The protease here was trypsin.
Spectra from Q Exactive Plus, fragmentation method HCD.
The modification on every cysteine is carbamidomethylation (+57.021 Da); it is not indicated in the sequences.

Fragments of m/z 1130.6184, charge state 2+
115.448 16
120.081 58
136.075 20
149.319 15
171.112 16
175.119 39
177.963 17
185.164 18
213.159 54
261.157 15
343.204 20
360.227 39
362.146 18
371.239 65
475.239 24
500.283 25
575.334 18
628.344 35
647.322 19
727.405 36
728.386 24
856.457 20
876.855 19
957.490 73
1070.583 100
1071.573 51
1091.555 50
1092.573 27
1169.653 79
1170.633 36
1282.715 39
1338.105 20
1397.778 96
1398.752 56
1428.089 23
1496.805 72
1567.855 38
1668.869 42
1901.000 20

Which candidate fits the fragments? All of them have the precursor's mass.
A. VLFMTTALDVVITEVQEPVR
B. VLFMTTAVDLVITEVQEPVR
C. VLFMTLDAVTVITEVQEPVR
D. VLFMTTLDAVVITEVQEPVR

VLFMTTAVDLVITEVQEPVR, candidate B. Matched fragment ions of the b and y series: 14 for A, 16 for B, 12 for C and 13 for D.

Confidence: 0.99
Interpreted peaks:
  1070.583 y9
  1397.778 y12
  1169.653 y10
  957.490 y8
  1496.805 y13
  371.239 y3
  120.081 immonium F
  213.159 b2
  360.227 b3
  175.119 y1
  1282.715 y11
  1567.855 y14
  727.405 y6
  628.344 y5
  500.283 y4
  856.457 y7
  1901.000 y17
  185.164 a2
  171.112 internal AV
  261.157 internal LF